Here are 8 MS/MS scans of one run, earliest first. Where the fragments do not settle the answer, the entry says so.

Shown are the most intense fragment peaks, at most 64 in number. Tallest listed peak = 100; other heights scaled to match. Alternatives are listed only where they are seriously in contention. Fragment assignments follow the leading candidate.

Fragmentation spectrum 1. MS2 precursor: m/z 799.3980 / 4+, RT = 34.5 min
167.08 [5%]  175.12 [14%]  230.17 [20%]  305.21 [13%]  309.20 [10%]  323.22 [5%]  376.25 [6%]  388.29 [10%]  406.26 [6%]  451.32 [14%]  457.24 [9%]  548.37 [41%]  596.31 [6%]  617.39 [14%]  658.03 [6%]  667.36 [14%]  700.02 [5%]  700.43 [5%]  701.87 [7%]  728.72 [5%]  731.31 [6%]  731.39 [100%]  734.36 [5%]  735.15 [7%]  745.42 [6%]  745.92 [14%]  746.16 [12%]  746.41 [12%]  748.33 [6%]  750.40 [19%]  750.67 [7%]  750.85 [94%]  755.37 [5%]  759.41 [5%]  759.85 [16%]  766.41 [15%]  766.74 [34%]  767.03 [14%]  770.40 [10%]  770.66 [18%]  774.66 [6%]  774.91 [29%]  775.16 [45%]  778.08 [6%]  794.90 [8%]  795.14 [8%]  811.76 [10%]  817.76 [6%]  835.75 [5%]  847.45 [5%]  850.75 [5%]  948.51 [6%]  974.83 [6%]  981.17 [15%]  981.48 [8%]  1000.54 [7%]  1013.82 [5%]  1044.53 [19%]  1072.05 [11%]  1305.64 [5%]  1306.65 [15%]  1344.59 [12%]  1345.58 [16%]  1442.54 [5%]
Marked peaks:
m/z 451.32: y1
m/z 548.37: y2
m/z 457.24: y5++
m/z 376.25: b1
m/z 746.41: b5
m/z 847.45: b6
m/z 700.02: b14+++
m/z 617.39: y3-H3PO4
m/z 309.20: y3-H3PO4++
m/z 1044.53: b8-H3PO4
m/z 1000.54: b14-H3PO4++
m/z 774.91: precursor-H3PO4++++
m/z 794.90: precursor-H2O++++
m/z 795.14: precursor-NH3++++
m/z 305.21: intact tag
m/z 775.16: precursor-H3PO4++++ 13C
Possible peptides:
1) (tmtpro)-AQGGQTQS(ph)PTK(tmtpro)SHTPSPTS(ph)PK(tmtpro) 60%
2) (tmtpro)-AQGGQTQSPTK(tmtpro)SHT(ph)PSPTS(ph)PK(tmtpro) 15%
3) (tmtpro)-AQGGQTQSPTK(tmtpro)S(ph)HTPSPTS(ph)PK(tmtpro) 5%
4) (tmtpro)-AQGGQTQSPTK(tmtpro)SHTPS(ph)PTS(ph)PK(tmtpro) 5%
5) none of these 15%
Localization is not certain.

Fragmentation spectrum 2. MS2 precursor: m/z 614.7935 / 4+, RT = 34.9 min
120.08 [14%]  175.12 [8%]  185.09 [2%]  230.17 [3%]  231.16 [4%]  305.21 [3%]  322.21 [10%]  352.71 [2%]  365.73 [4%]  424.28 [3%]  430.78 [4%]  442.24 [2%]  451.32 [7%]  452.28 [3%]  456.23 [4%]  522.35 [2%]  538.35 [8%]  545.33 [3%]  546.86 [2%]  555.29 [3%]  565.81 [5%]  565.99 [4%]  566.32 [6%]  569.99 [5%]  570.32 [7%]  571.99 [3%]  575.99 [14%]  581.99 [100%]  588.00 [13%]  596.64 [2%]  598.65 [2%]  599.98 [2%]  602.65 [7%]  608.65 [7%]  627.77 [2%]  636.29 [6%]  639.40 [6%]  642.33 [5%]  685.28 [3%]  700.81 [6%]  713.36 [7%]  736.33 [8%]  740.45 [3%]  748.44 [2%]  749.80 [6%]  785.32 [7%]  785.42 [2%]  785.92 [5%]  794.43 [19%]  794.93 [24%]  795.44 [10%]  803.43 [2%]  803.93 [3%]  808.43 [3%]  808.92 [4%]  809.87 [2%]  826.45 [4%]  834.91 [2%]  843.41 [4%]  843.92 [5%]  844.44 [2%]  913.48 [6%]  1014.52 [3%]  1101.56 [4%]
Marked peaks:
m/z 451.32: y1
m/z 538.35: y2
m/z 639.40: y3
m/z 740.45: y4
m/z 231.16: b1++
m/z 627.77: b8++
m/z 685.28: b9++
m/z 749.80: b10++
m/z 785.32: b11++
m/z 545.33: b2-NH3
m/z 442.24: b5-H3PO4++
m/z 636.29: b9-H3PO4++
m/z 700.81: b10-H3PO4++
m/z 736.33: b11-H3PO4++
m/z 809.87: b12-H3PO4++
m/z 120.08: immonium F
m/z 305.21: intact tag
Possible peptides:
1) (tmtpro)-RTHS(ph)DASDDEAFTTSK(tmtpro) 70%
2) (tmtpro)-RTHSDAS(ph)DDEAFTTSK(tmtpro) 15%
3) (tmtpro)-RT(ph)HSDASDDEAFTTSK(tmtpro) 10%
Localization is not certain.

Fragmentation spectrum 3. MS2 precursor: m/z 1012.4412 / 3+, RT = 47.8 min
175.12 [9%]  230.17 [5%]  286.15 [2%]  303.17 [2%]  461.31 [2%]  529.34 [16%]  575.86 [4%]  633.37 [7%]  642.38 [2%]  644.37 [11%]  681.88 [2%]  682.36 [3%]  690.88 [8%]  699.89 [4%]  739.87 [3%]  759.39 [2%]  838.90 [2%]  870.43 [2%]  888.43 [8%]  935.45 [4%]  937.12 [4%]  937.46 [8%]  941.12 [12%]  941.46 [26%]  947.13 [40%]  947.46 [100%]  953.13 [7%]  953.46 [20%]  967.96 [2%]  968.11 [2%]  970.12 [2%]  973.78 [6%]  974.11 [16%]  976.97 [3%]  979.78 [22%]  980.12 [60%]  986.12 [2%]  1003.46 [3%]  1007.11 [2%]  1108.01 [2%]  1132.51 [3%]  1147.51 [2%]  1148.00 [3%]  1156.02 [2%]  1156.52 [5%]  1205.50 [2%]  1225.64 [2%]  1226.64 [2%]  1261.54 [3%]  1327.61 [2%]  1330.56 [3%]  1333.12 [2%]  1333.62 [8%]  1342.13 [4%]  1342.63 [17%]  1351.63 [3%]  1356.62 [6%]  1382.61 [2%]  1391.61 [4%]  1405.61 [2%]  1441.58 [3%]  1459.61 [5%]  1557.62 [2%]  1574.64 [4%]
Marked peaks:
m/z 175.12: y1
m/z 303.17: y2
m/z 529.34: y4
m/z 644.37: y5
m/z 759.39: y6
m/z 888.43: y7
m/z 1003.46: y8
m/z 1132.51: y9
m/z 1261.54: y10
m/z 461.31: b1
m/z 682.36: b6++
m/z 739.87: b7++
m/z 286.15: y2-NH3
m/z 870.43: y7-H2O
m/z 1330.56: y11-H3PO4
m/z 1459.61: y12-H3PO4
m/z 1574.64: y13-H3PO4
m/z 575.86: b5-H3PO4++
m/z 633.37: b6-H3PO4++
m/z 690.88: b7-H3PO4++
m/z 838.90: b9-H3PO4++
m/z 979.78: precursor-H3PO4+++
m/z 980.12: precursor-H3PO4+++ 13C
Possible peptides:
1) (tmtpro)-RK(tmtpro)TSS(ph)DDES(ph)EEDEDDLLQR 45%
2) (tmtpro)-RK(tmtpro)TS(ph)SDDES(ph)EEDEDDLLQR 35%
3) (tmtpro)-RK(tmtpro)T(ph)SSDDES(ph)EEDEDDLLQR 20%
Localization is not certain.

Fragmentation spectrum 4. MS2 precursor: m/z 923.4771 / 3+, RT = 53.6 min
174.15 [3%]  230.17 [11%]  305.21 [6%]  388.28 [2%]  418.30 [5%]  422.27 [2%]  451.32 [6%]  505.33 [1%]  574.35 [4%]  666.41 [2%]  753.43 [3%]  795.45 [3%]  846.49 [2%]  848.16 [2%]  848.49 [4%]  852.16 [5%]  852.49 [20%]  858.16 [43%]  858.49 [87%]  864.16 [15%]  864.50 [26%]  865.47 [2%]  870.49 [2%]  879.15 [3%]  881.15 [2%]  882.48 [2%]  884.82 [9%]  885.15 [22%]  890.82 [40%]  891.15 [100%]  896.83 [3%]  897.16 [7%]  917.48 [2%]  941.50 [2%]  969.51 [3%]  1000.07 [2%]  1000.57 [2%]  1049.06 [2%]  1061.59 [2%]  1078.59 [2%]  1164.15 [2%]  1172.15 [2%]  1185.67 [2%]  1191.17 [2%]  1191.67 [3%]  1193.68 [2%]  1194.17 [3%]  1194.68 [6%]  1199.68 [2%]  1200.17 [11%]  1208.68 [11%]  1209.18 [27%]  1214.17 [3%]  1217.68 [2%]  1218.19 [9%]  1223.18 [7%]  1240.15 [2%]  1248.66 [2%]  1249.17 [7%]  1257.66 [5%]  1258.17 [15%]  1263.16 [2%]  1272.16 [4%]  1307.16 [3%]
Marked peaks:
m/z 451.32: y1
m/z 666.41: y3
m/z 753.43: y4
m/z 882.48: y5
m/z 969.51: y6
m/z 795.45: y9++
m/z 1049.06: y13++
m/z 418.30: b1
m/z 505.33: b2
m/z 941.50: b5
m/z 865.47: y11-H3PO4++
m/z 1000.07: y13-H3PO4++
m/z 574.35: b3-H3PO4
m/z 422.27: b5-H3PO4++
m/z 890.82: precursor-H3PO4+++
m/z 917.48: precursor-H2O+++
m/z 305.21: intact tag
m/z 891.15: precursor-H3PO4+++ 13C
m/z 1000.57: y13-H3PO4++ 13C
Possible peptides:
1) (tmtpro)-LSS(ph)LRAS(ph)TSK(tmtpro)SESSQK(tmtpro) 60%
2) (tmtpro)-LSS(ph)LRASTS(ph)K(tmtpro)SESSQK(tmtpro) 15%
3) (tmtpro)-LSS(ph)LRAST(ph)SK(tmtpro)SESSQK(tmtpro) 10%
4) none of these 15%
Localization is not certain.

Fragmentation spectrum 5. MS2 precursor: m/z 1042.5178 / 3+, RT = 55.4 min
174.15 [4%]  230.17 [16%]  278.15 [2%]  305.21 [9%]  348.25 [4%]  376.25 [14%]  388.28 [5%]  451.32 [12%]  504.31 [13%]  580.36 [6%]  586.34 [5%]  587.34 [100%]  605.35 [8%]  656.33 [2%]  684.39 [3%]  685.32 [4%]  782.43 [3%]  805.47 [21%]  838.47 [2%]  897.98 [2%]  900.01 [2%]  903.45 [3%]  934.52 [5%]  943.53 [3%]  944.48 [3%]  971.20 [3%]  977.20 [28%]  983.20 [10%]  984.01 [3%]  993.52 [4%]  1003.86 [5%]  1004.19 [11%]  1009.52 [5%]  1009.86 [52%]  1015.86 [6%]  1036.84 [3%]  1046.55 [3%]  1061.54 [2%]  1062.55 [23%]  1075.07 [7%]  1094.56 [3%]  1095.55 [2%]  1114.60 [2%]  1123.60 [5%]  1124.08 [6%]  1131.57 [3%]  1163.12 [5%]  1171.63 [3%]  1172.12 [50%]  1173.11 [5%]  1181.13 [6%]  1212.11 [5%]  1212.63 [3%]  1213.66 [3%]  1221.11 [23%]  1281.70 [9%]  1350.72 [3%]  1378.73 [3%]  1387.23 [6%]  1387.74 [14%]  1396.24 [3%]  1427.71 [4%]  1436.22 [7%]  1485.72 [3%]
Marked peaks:
m/z 451.32: y1
m/z 580.36: y2
m/z 805.47: y4
m/z 1062.55: y6
m/z 903.45: y10++
m/z 1095.55: y14++
m/z 1221.11: y17++
m/z 376.25: b1
m/z 504.31: b2
m/z 685.32: b3
m/z 1131.57: y7-H3PO4
m/z 782.43: y8-H3PO4++
m/z 897.98: y11-H3PO4++
m/z 1046.55: y14-H3PO4++
m/z 1075.07: y15-H3PO4++
m/z 1123.60: y16-H3PO4++
m/z 1172.12: y17-H3PO4++
m/z 1212.11: y17-H2O++
m/z 587.34: b3-H3PO4
m/z 684.39: b4-H3PO4
m/z 838.47: b6-H3PO4
m/z 900.01: b13-H3PO4++
m/z 348.25: a1
m/z 1009.86: precursor-H3PO4+++
m/z 1036.84: precursor-NH3+++
m/z 305.21: intact tag
Possible peptides:
1) (tmtpro)-AQT(ph)PPGPSLSGSK(tmtpro)S(ph)PC(cam)PQEK(tmtpro) 98%
Molecular formula: C110[13C]21H218N28[15N]6O46P2S; Calculated monoisotopic mass: 3124.5487 Da; Matched intensity: 63%; Bond coverage: 9 of 19; Residues whose order the peaks leave open: P4-G6, P7-S10, G11-S14, P15-C16, P17-Q18

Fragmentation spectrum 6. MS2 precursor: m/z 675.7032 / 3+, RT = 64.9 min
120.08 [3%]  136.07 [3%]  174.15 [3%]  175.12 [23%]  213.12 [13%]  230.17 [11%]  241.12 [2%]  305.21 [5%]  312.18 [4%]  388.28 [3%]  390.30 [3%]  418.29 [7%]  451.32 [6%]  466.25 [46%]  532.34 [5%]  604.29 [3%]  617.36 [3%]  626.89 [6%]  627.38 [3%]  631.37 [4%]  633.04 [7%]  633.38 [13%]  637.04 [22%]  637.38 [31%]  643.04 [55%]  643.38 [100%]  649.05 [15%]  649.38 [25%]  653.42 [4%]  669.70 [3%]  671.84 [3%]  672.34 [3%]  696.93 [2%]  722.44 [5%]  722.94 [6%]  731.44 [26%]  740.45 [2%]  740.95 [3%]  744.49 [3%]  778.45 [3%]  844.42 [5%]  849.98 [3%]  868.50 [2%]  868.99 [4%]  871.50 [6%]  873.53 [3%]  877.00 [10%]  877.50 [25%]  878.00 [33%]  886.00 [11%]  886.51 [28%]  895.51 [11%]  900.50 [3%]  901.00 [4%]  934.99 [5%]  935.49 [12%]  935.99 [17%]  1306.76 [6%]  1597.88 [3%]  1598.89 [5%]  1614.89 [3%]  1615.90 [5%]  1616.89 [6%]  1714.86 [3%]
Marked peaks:
m/z 175.12: y1
m/z 312.18: y2
m/z 466.25: y4
m/z 418.29: b1
m/z 532.34: b2
m/z 744.49: b4
m/z 873.53: b5
m/z 653.42: b6++
m/z 696.93: b7++
m/z 731.44: b8-H3PO4++
m/z 877.00: b11-H3PO4++
m/z 390.30: a1
m/z 643.04: precursor-H3PO4+++
m/z 669.70: precursor-H2O+++
m/z 305.21: intact tag
m/z 643.38: precursor-H3PO4+++ 13C
Possible peptides:
1) (tmtpro)-LNVLEK(tmtpro)SS(ph)PGHR 98%
Molecular formula: C73[13C]14H148N21[15N]4O27P; Calculated monoisotopic mass: 2024.1065 Da; Matched intensity: 43%; Bond coverage: 9 of 11; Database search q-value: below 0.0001; Residues whose order the peaks leave open: V3-L4, P9-G10

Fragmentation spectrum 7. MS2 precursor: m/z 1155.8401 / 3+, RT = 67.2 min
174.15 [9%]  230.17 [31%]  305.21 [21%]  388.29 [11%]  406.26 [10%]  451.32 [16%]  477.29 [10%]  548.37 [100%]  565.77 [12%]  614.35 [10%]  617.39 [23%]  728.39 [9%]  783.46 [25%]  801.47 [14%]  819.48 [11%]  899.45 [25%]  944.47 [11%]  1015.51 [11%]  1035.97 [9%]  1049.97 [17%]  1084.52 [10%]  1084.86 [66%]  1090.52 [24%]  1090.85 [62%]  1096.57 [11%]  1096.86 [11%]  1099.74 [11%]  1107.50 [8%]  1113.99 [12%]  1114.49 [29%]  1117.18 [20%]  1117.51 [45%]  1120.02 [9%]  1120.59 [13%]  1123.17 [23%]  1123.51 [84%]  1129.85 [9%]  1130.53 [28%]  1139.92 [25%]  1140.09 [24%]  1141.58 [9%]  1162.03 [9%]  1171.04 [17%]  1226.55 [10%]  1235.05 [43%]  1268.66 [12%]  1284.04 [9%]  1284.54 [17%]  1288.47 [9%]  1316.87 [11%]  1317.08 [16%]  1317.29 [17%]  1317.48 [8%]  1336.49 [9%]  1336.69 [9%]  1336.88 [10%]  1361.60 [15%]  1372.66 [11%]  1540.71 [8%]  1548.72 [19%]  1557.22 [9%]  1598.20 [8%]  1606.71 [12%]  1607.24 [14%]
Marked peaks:
m/z 451.32: y1
m/z 548.37: y2
m/z 899.45: y5
m/z 1141.58: y7
m/z 406.26: b1
m/z 477.29: b2
m/z 614.35: b3
m/z 728.39: b4
m/z 944.47: b6
m/z 1015.51: b7
m/z 1130.53: b8
m/z 565.77: b8++
m/z 1372.66: b10
m/z 1284.04: b19++
m/z 617.39: y3-H3PO4
m/z 801.47: y5-H3PO4
m/z 1113.99: b17-H3PO4++
m/z 1235.05: b19-H3PO4++
m/z 1123.17: precursor-H3PO4+++
m/z 305.21: intact tag
m/z 1114.49: b17-H3PO4++ 13C
m/z 1123.51: precursor-H3PO4+++ 13C
m/z 1284.54: b19++ 13C
Possible peptides:
1) (tmtpro)-TAHNSEADLEES(ph)FNEHELEPSS(ph)PK(tmtpro) 98%
Molecular formula: C129[13C]14H221N33[15N]4O58P2; Calculated monoisotopic mass: 3464.5308 Da; Matched intensity: 44%; Bond coverage: 12 of 23; Residues whose order the peaks leave open: S5-E6, L9-E10, E11-E17, L18-E19, P20-S22

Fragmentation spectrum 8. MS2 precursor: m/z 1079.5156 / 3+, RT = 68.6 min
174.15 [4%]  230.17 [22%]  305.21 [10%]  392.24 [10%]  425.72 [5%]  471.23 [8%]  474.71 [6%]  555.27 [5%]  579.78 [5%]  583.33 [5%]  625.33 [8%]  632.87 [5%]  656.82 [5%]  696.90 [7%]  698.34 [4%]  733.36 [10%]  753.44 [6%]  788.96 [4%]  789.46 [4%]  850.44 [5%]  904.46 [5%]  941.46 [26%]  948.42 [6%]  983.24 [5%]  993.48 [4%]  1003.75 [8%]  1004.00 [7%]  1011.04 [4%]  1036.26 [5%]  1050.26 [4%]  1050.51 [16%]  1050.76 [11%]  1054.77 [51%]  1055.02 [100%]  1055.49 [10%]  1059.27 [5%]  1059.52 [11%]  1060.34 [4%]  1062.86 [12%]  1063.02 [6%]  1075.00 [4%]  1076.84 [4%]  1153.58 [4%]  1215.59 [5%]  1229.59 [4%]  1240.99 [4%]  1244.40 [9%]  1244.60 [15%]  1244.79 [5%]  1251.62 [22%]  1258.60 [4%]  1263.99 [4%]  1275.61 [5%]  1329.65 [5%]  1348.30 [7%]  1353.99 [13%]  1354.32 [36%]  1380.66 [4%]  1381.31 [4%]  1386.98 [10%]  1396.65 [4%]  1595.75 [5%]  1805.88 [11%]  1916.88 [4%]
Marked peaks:
m/z 941.46: y9
m/z 471.23: y9++
m/z 1251.62: y12
m/z 1380.66: y13
m/z 1595.75: y15
m/z 1805.88: y17
m/z 948.42: b6
m/z 474.71: b6++
m/z 579.78: b8++
m/z 1229.59: b9
m/z 993.48: b16++
m/z 625.33: b4-H3PO4
m/z 850.44: b6-H3PO4
m/z 425.72: b6-H3PO4++
m/z 656.82: b10-H2O++
m/z 305.21: intact tag
Possible peptides:
1) (tmtpro)-HGGS(ph)PQPLATTPLSQEPVNPPSEASPTR 90%
Molecular formula: C130[13C]7H220N37[15N]2O49P; Calculated monoisotopic mass: 3235.5835 Da; Matched intensity: 21%; Bond coverage: 8 of 27; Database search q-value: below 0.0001; Residues whose order the peaks leave open: H1-Q6, P7-L8, P12-L13, S14-Q15, P17-N19, P20-R28

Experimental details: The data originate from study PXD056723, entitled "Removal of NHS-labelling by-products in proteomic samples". Species listed for the study: Homo sapiens and Bos taurus. Sample details: strain: Expi293; material: cell line tryptic peptides; treatment: pooled quench conditions; extract: phosphopeptide enriched (Zr IMAC); pooled channels: Tris, hydroxylamine, methylamine quench. Digested with trypsin. Spectra were recorded on Orbitrap Ascend using HCD fragmentation.